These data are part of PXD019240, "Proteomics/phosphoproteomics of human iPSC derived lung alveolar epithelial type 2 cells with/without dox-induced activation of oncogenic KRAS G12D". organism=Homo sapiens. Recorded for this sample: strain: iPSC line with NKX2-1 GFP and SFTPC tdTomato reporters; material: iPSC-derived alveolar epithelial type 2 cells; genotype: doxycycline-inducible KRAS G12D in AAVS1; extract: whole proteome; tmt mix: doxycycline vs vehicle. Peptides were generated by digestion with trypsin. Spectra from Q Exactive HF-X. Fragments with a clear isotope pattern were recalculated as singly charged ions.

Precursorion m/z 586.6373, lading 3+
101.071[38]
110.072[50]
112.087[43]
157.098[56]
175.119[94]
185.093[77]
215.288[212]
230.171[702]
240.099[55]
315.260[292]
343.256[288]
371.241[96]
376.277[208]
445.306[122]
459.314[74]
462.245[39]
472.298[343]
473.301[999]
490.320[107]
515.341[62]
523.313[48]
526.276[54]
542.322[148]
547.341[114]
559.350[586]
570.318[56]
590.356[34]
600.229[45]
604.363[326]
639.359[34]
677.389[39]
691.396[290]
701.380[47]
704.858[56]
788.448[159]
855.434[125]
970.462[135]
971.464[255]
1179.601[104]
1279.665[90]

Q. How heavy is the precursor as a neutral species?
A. (m/z − 1.00728) × 3 = 1756.890 Da.

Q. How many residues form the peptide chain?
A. 15 residues long.

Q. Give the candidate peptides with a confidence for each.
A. {"ITRPGNTDDPSGGNK(tmt)": "99%"}

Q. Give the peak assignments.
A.
m/z 112.087: immonium R-NH3
m/z 230.171: tag ion
m/z 371.241: b3
m/z 376.277: y1
m/z 490.320: y2
m/z 547.341: y3
m/z 600.229: internal PGNTDD
m/z 604.363: y4
m/z 639.359: b6
m/z 691.396: y5
m/z 788.448: y6
m/z 855.434: b8
m/z 970.462: b9

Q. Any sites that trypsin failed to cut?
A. Missed sites: 0.

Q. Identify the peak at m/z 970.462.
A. m/z 970.462, ion b9, the first 9 residues (ITRPGNTDD), charge 1+.

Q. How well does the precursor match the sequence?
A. Since the calculated m/z is 586.6375, the error works out to -0.3 ppm.